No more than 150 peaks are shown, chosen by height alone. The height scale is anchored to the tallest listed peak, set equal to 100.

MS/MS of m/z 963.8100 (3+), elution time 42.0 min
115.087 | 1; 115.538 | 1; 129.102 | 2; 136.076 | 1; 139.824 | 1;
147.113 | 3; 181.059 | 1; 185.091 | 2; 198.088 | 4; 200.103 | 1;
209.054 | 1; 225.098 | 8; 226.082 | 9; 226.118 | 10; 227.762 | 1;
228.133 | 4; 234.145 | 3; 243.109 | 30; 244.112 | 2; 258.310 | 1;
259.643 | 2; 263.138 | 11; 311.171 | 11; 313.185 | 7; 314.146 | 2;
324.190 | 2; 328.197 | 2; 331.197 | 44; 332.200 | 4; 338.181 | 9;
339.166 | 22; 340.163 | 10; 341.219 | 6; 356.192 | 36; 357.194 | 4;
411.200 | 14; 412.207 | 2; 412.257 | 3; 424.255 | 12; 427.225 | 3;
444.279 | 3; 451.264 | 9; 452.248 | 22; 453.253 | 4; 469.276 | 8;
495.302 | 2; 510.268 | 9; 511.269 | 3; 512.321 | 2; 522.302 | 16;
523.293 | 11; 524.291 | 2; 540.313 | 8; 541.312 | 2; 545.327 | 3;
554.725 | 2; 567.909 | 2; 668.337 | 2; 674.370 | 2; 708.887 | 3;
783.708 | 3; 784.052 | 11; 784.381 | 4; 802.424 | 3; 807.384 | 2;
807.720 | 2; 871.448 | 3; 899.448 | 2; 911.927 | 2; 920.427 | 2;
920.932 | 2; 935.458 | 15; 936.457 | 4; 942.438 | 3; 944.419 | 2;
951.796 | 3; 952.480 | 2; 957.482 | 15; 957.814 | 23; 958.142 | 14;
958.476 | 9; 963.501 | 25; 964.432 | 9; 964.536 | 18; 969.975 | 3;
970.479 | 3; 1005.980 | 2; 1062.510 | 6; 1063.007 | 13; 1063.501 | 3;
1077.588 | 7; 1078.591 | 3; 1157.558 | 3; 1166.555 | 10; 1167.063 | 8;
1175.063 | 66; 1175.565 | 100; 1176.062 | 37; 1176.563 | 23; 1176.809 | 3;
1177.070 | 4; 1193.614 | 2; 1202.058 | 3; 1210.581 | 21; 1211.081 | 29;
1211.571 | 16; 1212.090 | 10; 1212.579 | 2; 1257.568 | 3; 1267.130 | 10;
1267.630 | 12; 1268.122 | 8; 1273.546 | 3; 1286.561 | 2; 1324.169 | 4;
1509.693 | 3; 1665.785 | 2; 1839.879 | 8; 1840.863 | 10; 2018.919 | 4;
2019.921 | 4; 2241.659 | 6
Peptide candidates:
#1 QNLLAPQNAVSSEETNDFKQETLPSK isolated at M+1, probability 90%
Elemental formula: C123H198N34O46
Calculated mass: 2887.4199 Da
Intensity explained: 75%
Protein's organism: Homo sapiens
Observed mass: 2888.408 Da (M+1 peak)
Identified fragments: 1175.565 y21(2+)+i | 1175.063 y21(2+) | 331.197 y3 | 1176.062 y21(2+)+2i | 356.192 b3 | 243.109 b2 | 1211.081 y22(2+)+i | 957.814 p-H2O(3+)+i | 1176.563 y21(2+)+3i | 339.166 b3-NH3 | 452.248 b4-NH3 | 1210.581 y22(2+) | 522.302 b5-H2O | 957.482 p-H2O(3+) | 411.200 internal APQN | 958.142 p-H2O(3+)+2i | 1063.007 y19(2+)+i | 1267.630 y23(2+)+i | 523.293 b5-NH3 | 1166.555 y21-NH3(2+) | 1267.130 y23(2+) | 226.118 internal PQ | 340.163 internal PQN | 958.476 p-H2O(3+)+3i | 226.082 b2-NH3 | 510.268 internal PQNAV | 338.181 b3-H2O | 451.264 b4-H2O | 225.098 b2-H2O | 540.313 b5 | 469.276 b4 | 1167.063 y21-NH3(2+)+i | 1268.122 y23(2+)+2i | 1077.588 y9 | 313.185 y3-H2O | 341.219 internal NLL | 1062.510 y19(2+) | 453.253 b4-NH3+i | 357.194 b3+i | 332.200 y3+i | 228.133 internal NL | 1202.058 y22-NH3(2+) | 1063.501 y19(2+)+2i | 444.279 y4 | 545.327 y5 | 1078.591 y9+i | 147.113 y1 | 802.424 y7 | 511.269 internal PQNAV+i | 969.975 y17(2+) | 234.145 y2 | 412.257 internal NLLA | 970.479 y17(2+)+i | 920.427 y16(2+) | 1665.785 y14 | 920.932 y16(2+)+i | 911.927 y16-NH3(2+) | 129.102 y1-H2O | 314.146 internal QNA | 674.370 y6 | 512.321 a5 | 412.207 internal APQN+i | 541.312 b5+i | 524.291 b5-NH3+i | 244.112 b2+i | 328.197 a3 | 185.091 internal PS

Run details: Organism: Homo sapiens. The enzyme used for digestion was trypsin. Peptide fragmentation: HCD.